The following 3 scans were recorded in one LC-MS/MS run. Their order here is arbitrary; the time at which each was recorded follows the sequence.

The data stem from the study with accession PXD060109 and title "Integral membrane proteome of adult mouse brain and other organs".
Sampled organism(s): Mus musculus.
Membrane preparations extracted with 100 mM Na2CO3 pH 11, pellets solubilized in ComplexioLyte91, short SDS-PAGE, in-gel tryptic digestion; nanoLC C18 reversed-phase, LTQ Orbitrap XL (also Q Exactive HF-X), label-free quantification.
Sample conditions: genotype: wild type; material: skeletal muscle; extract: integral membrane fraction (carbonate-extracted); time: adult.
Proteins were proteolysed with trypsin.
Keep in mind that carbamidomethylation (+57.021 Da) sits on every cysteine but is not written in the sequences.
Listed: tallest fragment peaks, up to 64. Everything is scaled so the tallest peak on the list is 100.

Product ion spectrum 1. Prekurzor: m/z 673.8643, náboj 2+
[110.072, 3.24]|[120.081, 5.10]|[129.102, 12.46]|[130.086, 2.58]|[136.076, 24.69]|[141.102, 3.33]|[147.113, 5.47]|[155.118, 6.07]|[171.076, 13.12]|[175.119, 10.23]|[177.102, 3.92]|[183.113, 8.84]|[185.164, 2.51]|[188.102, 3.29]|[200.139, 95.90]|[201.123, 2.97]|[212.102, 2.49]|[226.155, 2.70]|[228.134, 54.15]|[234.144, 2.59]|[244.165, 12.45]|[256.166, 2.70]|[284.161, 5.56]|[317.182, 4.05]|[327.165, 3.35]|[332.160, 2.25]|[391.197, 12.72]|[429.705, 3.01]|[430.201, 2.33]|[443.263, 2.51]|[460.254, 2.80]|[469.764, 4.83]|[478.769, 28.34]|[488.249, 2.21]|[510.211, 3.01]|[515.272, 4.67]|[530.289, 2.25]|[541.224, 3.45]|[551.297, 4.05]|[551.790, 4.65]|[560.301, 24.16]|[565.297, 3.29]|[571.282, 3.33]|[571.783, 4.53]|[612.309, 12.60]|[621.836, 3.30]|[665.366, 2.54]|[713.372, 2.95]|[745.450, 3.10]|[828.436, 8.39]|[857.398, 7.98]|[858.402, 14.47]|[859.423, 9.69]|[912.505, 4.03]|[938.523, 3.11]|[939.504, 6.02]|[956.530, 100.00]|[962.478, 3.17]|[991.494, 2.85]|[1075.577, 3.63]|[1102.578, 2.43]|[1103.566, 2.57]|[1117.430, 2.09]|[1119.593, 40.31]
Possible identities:
- NIYPNFRPTPK, 99%
Peak annotations: y1 (147.113), y2 (244.165), y8 (956.530), y8²⁺ (478.769), y9 (1119.593), y9²⁺ (560.301), b2 (228.134), b3 (391.197), b4 (488.249), b9 (1103.566), y1-H2O (129.102), y1-NH3 (130.086), y2-H2O (226.155), y8-H2O (938.523), y8-NH3 (939.504), y8-H2O²⁺ (469.764), y9-H2O²⁺ (551.297), y9-NH3²⁺ (551.790), a2 (200.139), a4 (460.254), int. PN (212.102), int. PNFR (515.272), int. PNFRPT (713.372), Imm-F (120.081), Imm-Y (136.076)
Retention time: 68.3 min

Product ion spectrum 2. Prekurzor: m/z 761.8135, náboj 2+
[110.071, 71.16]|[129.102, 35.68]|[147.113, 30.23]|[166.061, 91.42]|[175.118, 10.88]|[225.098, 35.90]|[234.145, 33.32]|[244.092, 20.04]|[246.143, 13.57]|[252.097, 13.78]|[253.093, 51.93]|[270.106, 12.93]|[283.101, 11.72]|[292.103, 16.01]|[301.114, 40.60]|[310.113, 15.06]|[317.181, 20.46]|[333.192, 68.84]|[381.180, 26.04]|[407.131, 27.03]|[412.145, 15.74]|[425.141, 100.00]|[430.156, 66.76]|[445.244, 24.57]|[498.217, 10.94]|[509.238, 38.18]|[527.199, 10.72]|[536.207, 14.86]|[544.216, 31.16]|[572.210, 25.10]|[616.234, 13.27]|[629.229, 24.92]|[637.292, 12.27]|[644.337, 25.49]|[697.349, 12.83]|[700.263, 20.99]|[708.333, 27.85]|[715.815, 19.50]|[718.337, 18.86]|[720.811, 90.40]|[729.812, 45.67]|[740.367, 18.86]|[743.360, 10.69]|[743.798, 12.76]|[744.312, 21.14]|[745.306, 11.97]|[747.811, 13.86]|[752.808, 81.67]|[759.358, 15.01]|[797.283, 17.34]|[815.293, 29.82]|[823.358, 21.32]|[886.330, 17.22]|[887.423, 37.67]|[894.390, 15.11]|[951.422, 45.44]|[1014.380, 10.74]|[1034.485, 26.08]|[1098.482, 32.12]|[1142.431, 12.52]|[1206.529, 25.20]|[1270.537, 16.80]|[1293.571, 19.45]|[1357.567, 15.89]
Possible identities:
- (+27.99)-HSGDFGADAQGAM(+15.99)SK, 85%
- something else, 15%
Peak annotations: y1 (147.113), y2 (234.145), y3 (381.180), y5 (509.238), y6 (637.292), y7 (708.333), y8 (823.358), y9 (894.390), y10 (951.422), y11 (1098.482), y13 (1270.537), y14 (1357.567), b1 (166.061), b2 (253.093), b3 (310.113), b4 (425.141), b5 (572.210), b6 (629.229), b7 (700.263), b8 (815.293), b9 (886.330), b10 (1014.380), b11²⁺ (536.207), b12 (1142.431), y1-H2O (129.102), y3-CH4SO (317.181), y7-CH4SO (644.337), y8-CH4SO (759.358), y10-CH4SO (887.423), y11-CH4SO (1034.485), y13-CH4SO (1206.529), y14-CH4SO (1293.571), b3-H2O (292.103), b4-H2O (407.131), b8-H2O (797.283), b11-H2O²⁺ (527.199), a2 (225.098), a5 (544.216), precursor-CH4SO²⁺ (729.812), precursor-H2O²⁺ (752.808), int. GAD (244.092), Imm-H (110.071)
Retention time: 43.2 min

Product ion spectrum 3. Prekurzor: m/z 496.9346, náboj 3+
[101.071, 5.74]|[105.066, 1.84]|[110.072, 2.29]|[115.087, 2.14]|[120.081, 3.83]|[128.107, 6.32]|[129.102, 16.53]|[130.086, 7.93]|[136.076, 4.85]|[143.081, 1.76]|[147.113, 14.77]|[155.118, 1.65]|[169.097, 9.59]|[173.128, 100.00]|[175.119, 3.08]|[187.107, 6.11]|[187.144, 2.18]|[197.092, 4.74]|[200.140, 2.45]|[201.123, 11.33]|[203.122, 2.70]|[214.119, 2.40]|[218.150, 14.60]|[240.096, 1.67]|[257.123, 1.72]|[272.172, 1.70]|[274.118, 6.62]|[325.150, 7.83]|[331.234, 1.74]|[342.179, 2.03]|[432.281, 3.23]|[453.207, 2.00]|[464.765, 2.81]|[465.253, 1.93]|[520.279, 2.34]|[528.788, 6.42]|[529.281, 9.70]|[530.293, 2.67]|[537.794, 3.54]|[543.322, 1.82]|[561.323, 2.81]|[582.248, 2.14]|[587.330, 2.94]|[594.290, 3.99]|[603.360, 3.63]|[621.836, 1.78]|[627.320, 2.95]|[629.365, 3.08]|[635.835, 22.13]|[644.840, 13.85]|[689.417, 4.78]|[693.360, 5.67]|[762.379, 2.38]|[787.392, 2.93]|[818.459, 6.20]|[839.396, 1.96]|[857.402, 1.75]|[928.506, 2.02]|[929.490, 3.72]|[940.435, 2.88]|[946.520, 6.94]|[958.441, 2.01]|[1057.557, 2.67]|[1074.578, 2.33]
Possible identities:
- SIS(+27.99)VQQEKETIAK, 90%
Peak annotations: y1 (147.113), y2 (218.150), y3 (331.234), y4 (432.281), y5 (561.323), y6 (689.417), y7 (818.459), y8 (946.520), y9 (1074.578), y9²⁺ (537.794), y10²⁺ (587.330), y11²⁺ (644.840), b2 (201.123), y1-H2O (129.102), y1-NH3 (130.086), y2-H2O (200.140), y8-H2O (928.506), y8-NH3 (929.490), y8-NH3²⁺ (465.253), y9-NH3 (1057.557), y9-H2O²⁺ (528.788), y9-NH3²⁺ (529.281), y11-H2O²⁺ (635.835), b11-H2O²⁺ (627.320), a2 (173.128), int. QQ (257.123), Imm-Q (101.071)
Retention time: 47.6 min